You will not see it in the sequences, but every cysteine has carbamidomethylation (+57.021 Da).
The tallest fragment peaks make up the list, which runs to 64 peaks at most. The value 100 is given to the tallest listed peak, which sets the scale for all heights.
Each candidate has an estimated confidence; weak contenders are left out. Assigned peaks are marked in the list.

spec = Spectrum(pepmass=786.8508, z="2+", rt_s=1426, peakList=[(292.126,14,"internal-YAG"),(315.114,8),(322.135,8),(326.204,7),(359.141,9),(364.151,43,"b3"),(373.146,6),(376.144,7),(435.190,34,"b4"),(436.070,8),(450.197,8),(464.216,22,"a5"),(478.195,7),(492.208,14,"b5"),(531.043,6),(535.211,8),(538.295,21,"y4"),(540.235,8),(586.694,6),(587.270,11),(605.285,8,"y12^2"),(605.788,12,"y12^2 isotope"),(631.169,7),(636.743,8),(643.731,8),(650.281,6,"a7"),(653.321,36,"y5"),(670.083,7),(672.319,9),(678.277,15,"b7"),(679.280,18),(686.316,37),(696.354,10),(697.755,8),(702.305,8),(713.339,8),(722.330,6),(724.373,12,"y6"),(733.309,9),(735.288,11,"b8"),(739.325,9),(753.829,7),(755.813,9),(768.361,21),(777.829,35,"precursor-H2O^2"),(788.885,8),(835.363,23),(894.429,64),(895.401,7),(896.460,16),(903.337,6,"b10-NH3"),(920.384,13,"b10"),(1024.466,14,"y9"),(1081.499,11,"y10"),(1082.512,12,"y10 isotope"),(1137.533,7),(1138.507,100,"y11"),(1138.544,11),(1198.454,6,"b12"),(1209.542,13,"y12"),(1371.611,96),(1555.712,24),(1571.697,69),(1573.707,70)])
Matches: {"AEYAGGEGNAN[+0.9840]YSIR": "almost certain"}
Modified residues: deamidation on N11; Elemental formula: C66H97N19O26; Intensity explained: 40%; Cleavages seen: 10 of 14; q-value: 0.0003; Neutral mass: 1571.687 Da; Order not fixed by the main ion series: A1-Y3, S13-R15

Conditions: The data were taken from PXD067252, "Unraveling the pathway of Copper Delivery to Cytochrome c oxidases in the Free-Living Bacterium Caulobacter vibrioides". Biological source: Caulobacter vibrioides NA1000. Sample details: strain: NA1000; material: whole cells. Digested with trypsin. For these measurements the instrument was timsTOF Pro.